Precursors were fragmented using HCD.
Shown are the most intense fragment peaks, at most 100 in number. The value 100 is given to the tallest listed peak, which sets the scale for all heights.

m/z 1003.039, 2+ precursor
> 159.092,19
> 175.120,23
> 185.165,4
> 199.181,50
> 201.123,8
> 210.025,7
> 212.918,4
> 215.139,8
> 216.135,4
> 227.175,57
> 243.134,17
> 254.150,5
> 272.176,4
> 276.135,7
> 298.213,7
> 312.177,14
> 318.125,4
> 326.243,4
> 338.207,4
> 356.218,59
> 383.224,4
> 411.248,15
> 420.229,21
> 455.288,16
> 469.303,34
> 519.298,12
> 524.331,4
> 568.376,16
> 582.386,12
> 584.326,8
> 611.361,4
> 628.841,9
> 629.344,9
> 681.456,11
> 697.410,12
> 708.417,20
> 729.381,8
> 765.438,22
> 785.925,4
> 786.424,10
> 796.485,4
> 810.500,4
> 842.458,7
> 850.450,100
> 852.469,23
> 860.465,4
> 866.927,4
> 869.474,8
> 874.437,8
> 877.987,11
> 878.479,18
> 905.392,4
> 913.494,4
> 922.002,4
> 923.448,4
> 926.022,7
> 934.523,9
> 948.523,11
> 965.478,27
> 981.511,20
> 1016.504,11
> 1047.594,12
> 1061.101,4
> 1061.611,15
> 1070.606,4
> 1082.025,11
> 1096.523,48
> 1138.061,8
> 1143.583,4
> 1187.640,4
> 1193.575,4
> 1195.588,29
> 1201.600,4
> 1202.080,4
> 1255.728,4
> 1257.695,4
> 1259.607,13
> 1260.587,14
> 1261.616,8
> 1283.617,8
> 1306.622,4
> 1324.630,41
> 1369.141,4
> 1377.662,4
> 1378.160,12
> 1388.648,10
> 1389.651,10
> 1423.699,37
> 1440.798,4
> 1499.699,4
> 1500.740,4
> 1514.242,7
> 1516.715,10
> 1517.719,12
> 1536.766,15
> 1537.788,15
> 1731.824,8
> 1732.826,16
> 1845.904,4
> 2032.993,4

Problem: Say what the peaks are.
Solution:
ion	m/z
a2	199.181
internal IE-CO	215.139
b2	227.175
internal IE	243.134
internal ILV	326.243
b3-H2O	338.207
b3	356.218
y3	420.229
internal EILV	455.288
b4	469.303
y4	519.298
b5	582.386
b6	681.456
b7	810.500
y7	850.450
y8	965.478
y9	1096.523
y10	1195.588
y11-H2O	1306.622
y11	1324.630
y12	1423.699

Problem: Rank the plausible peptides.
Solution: LIEILVEVMDPSFVC(+57.02)LK (secure, 99%)

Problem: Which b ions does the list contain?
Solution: b2, b3, b4, b5, b6 and b7.

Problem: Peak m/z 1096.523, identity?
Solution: The ion observed at m/z 1096.523 is y9. It represents the last 9 residues (MDPSFVCLK), charge 1+.

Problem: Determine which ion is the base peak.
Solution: Assignment for m/z 850.450: y7, i.e. the last 7 residues (PSFVCLK), charge 1+.

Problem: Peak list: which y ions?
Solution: y3, y4, y7, y8, y9, y10, y11 and y12.